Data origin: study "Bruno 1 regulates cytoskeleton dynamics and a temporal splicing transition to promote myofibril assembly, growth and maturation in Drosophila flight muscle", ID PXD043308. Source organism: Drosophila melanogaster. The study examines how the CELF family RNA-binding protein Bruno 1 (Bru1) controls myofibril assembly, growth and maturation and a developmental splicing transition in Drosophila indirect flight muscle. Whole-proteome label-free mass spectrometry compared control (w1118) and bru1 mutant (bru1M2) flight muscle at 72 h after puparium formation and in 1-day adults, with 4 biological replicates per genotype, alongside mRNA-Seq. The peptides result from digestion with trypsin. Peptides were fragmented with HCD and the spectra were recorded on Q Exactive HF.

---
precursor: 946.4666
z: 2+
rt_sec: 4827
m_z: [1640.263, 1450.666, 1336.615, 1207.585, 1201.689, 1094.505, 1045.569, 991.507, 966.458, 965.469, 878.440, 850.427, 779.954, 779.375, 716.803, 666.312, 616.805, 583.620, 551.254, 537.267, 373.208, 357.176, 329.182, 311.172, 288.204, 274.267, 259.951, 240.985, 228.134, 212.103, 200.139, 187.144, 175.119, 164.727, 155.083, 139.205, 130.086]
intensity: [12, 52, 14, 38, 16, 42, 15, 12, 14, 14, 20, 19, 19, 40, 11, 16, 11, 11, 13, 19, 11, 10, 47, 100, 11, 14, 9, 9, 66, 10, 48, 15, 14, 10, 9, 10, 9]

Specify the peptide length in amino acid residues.
Residues: 16.

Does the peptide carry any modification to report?
Negative.

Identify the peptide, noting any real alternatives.
NLTINELEDALEDFQK
Certainty: 99%

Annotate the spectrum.
m/z 130.086: y1-17
m/z 200.139: a2
m/z 228.134: b2
m/z 311.172: b3-18
m/z 329.182: b3
m/z 357.176: internal INE
m/z 537.267: y4
m/z 666.312: y5
m/z 850.427: y7
m/z 965.469: y8
m/z 1094.505: y9
m/z 1207.585: y10
m/z 1336.615: y11
m/z 1450.666: y12